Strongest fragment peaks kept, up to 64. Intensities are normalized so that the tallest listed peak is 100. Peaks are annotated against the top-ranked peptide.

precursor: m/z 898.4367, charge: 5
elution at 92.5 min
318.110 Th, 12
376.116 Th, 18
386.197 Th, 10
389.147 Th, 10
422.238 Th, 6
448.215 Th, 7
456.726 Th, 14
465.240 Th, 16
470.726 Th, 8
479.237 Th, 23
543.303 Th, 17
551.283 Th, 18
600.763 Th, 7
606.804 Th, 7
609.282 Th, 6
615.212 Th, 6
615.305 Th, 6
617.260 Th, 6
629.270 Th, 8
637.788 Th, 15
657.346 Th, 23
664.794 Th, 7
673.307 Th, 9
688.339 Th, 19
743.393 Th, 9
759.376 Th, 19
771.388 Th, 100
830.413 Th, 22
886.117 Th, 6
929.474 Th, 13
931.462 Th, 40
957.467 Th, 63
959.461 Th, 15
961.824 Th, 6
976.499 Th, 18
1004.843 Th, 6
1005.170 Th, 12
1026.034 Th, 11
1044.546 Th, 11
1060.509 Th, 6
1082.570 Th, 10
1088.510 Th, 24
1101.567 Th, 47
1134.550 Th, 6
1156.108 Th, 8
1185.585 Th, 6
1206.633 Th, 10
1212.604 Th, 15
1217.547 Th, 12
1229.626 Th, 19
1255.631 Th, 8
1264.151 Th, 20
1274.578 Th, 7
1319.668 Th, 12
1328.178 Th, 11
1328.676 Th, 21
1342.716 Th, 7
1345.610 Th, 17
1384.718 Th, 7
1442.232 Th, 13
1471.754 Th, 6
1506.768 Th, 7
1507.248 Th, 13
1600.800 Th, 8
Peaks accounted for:
771.388,b7
957.467,b8
1101.567,y10
931.462,y8
1088.510,b9
479.237,b8^2
657.346,b6
830.413,y7
1328.676,y23^2 isotope
1264.151,y22^2
688.339,y5
759.376,y6
1229.626,y11
376.116,internal-MED
976.499,y17^2
551.283,y4
1345.610,b12
543.303,b5
1212.604,y11-17
637.788,b11^2
929.474,a8
1442.232,y25^2
1005.170,y26^3 isotope
1319.668,y23-17^2
318.110,internal-MEG
1217.547,b10
1328.178,y23^2
1044.546,y9
1026.034,y18^2
386.197,b7^2
389.147,internal-MEGA
1206.633,y21^2
1082.570,y19^2
743.393,a7
673.307,b12^2
470.726,b8-17^2
1156.108,y20^2
629.270,b11-17^2
1600.800,y14
1255.631,y22-17^2
1384.718,y24^2
1506.768,y26^2
606.804,y11-17^2
1274.578,b11
664.794,b12-17^2
600.763,b10-17^2
1342.716,y12
1471.754,y13
1060.509,a9
961.824,y25^3
422.238,y3
1004.843,y26^3
609.282,b10^2
Top candidate: RAAPFNNWMEGAMEDLQDTFIVHTIEEIQGLTAAHEQFK (confident)
Molecular formula: C199H299N53O62S2; Precursor mass error: +3.5 ppm; Intensity explained: 89%; Bonds covered: 30 of 38; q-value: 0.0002; Order taken from the database: R1-F5, H23-I25, Q37-K39

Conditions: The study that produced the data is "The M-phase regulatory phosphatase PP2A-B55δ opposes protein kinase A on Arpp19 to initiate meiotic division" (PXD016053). This one is from Xenopus laevis. Cleavage enzyme: trypsin. Instrument for these spectra: Q Exactive Plus.